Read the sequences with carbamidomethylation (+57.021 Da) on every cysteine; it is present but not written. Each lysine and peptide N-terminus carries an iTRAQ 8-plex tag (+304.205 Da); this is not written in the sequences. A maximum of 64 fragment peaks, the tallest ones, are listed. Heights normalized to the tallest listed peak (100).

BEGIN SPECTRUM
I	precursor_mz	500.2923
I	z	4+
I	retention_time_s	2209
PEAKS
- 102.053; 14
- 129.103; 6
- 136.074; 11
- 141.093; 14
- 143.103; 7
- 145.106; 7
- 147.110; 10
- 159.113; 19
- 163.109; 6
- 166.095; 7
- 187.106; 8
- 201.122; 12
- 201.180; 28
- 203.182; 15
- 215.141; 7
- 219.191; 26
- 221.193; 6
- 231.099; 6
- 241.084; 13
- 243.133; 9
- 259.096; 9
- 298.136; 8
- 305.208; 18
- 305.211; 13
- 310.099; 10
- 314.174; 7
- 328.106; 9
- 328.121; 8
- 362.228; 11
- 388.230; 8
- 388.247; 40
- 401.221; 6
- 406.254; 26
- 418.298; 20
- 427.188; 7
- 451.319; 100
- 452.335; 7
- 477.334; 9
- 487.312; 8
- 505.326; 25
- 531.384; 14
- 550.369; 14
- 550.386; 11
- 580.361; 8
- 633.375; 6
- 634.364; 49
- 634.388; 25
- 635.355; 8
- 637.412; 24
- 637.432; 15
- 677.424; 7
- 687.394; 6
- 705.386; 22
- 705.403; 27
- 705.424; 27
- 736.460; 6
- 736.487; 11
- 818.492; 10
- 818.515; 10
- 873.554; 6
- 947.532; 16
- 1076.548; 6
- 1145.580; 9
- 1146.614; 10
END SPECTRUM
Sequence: TVEAIEESVVSVK
Reliability: very strong
Also possible: none in contention
Modified residues: only the fixed ones; Chemical formula: C74[13C]14H152N20[15N]2O29; Calculated mass: 1997.1506 Da; Precursor error: -5.2 ppm; Intensity explained: 38%; Protein match: Patellin-3 (Ahy_A03g015856, A0A445E1H1); Protein positions: 237-249; Organism: Arachis hypogaea
Interpreted peaks:
305.211,tag ion
406.254,b1
451.319,y1
477.334,a2
487.312,b2-H2O
505.326,b2
550.386,y2
634.364,b3
637.412,y3
687.394,b4-H2O
705.403,b4
736.487,y4
818.492,b5
818.515,y5-NH3
947.532,b6
1145.580,b8-H2O

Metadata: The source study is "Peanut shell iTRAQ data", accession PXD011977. Species of origin: Arachis hypogaea. Recorded for this sample: run type: fraction series; material: shell; extract: high-pH reversed-phase peptide fraction; itraq channels: mixed treatment conditions. Peptides were generated by digestion with trypsin. Spectra were acquired on TripleTOF 5600.